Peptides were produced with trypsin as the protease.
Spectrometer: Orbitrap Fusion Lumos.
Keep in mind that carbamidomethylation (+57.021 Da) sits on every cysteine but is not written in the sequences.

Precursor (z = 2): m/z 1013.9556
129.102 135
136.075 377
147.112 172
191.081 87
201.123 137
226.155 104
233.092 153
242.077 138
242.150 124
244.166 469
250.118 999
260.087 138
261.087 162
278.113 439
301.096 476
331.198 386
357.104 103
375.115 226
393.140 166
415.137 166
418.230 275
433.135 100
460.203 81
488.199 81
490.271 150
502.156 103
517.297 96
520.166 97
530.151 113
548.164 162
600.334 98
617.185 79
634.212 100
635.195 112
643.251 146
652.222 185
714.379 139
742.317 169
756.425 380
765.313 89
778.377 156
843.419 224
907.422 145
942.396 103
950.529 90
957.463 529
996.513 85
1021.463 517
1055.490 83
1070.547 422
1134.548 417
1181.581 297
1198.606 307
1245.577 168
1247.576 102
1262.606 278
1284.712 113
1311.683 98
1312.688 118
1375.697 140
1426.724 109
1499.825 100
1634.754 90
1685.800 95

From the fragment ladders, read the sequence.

In neutral form, the 2+ precursor at m/z 1013.9556 has a mass of 2025.897 Da.

y ladder (C-terminus first), start = water + proton (19.018):
y1 147.112: +128.094 = K
y2 244.166: +97.054 = P
y3 331.198: +87.032 = S
y4 418.230: +87.032 = S
y5 517.297: +99.067 = V
y7 778.377: +261.080 = tentatively C(+57.02) + T, or M(+15.99) + N, order unknown
y8 907.422: +129.045 = E
y9 1021.463: +114.041 = N
y10 1134.548: +113.085 = L/I
y11 1262.606: +128.058 = Q
y12 1375.697: +113.091 = L/I
Difference between MH+ and the last y ion: 651.21 = unidentified residues

Starting from a proton (1.007), the b series reads from the N-terminus:
b2 278.113: +277.106 = tentatively N + Y, order unknown
b3 393.140: +115.027 = D
b(n) 652.222: +259.082 = tentatively C(+57.02) + V, or M + Q, order unknown
b(n) 765.313: +113.091 = L/I

These steps get as far as <277.106>D<259.082>LQLNE<261.080>VSSPK, leaving the gaps open. Each L may be isoleucine.

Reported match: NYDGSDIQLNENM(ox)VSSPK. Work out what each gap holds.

The gap of 277.106 is NY, calculated 277.106.
The gap of 259.082 is GSD, calculated 259.080.
The gap of 261.080 is NM(ox), calculated 261.078.
The whole peptide comes to 2025.895 Da, against 2025.897 measured.

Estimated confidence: almost certain
Assigned peaks:
| m/z | ion |
|---|---|
| 250.118 | a2 |
| 957.463 | y9-CH4SO |
| 1021.463 | y9 |
| 244.166 | y2 |
| 278.113 | b2 |
| 1070.547 | y10-CH4SO |
| 1134.548 | y10 |
| 331.198 | y3 |
| 136.075 | immonium Y |
| 1198.606 | y11-CH4SO |
| 1262.606 | y11 |
| 418.230 | y4 |
| 375.115 | int. DGSD |
| 843.419 | y8-CH4SO |
| 652.222 | b6 |
| 147.112 | y1 |
| 1245.577 | y11-NH3 |
| 393.140 | b3 |
| 261.087 | b2-NH3 |
| 778.377 | y7 |
| 907.422 | y8 |
| 1375.697 | y12 |
| 714.379 | y7-CH4SO |
| 242.077 | int. DGS-H2O |
| 260.087 | int. DGS |
| 129.102 | y1-H2O |
| 242.150 | int. IQ |
| 1312.688 | y12-CH4SO isotope |
| 635.195 | b6-NH3 |
| 1426.724 | y13-CH4SO |
| 226.155 | y2-H2O |
| 433.135 | b4-NH3 |
| 634.212 | b6-H2O |
| 600.334 | y6-CH4SO |
| 1311.683 | y12-CH4SO |
| 520.166 | b5-NH3 |
| 517.297 | y5 |
| 1685.800 | y16-CH4SO |
| 765.313 | b7 |